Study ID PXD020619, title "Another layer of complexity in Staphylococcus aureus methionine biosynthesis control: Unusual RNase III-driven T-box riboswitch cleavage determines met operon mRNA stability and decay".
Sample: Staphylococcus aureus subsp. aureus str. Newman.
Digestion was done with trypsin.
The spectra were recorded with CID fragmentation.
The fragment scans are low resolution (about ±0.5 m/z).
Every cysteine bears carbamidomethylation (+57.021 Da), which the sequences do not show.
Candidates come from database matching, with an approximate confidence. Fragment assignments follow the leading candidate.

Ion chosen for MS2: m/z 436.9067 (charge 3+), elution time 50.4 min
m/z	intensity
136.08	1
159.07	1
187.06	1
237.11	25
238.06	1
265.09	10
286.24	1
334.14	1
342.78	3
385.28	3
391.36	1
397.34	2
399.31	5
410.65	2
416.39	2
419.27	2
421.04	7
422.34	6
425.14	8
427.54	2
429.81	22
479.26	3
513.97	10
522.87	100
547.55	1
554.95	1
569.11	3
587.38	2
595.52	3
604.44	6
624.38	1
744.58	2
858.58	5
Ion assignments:
* 522.87 = y9^2+
* 237.11 = a2
* 429.81 = y7^2+
* 265.09 = b2
* 421.04 = y7-H2O^2+
* 604.44 = y10^2+
* 858.58 = y7
* 595.52 = y10-H2O^2+
* 479.26 = y8^2+
* 397.34 = y3
Interpretation: TYSVPNHIIEK[+8.0142] 0.99
Matched intensity: 75%; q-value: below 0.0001; Source protein: Probable transcriptional regulatory protein NWMN_0638 (NWMN_0638, A6QEX8); Protein positions: 56-66; Organism: Staphylococcus aureus; Stretches of unproven order: P5-I8, I9-K11